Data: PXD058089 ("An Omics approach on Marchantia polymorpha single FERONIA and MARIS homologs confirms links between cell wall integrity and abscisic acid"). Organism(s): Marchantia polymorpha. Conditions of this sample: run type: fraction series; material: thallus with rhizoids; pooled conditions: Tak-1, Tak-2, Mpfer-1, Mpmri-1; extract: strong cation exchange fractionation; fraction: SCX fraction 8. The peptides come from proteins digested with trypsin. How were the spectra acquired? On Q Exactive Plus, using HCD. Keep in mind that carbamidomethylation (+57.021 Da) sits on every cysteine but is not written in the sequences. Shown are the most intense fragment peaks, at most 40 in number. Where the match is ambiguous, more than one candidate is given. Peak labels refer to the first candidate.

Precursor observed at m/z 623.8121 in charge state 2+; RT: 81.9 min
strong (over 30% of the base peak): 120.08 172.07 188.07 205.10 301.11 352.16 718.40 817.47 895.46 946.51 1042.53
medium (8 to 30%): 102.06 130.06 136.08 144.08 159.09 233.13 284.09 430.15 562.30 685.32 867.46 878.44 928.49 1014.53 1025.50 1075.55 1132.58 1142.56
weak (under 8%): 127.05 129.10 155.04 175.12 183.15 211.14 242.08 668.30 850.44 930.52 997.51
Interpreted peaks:
205.10,y1 +W
352.16,y2 +F
562.30,y4 +PI
718.40,y5 +R
817.47,y6 +V
946.51,y7 +E
1075.55,y8 +E
1132.58,y9 +G
172.07,b2 +NG
301.11,b3 +E
430.15,b4 +E
685.32,b6 +VR
895.46,b8 +PI
1042.53,b9 +F
928.49,y7-H2O
155.04,b2-NH3
284.09,b3-NH3
668.30,b6-NH3
878.44,b8-NH3
1025.50,b9-NH3
144.08,a2
867.46,a8
1014.53,a9
183.15,int(PI-CO)
211.14,int(PI)
102.06,imm E
120.08,imm F
159.09,imm W
Putative peptide: NGEEVRPIFW
Probability: 0.99
Precursor error: -3.7 ppm | Share of listed intensity explained: 78% | Backbone bonds with an ion: 8 of 9 | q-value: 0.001 | Protein match: methylenetetrahydrofolate reductase (NADH) (AXG93_544s1010, A0A176VGK9) | Location: 323-332 | Neutral mass: 1245.610 Da | Cleavage: one end was not made by the enzyme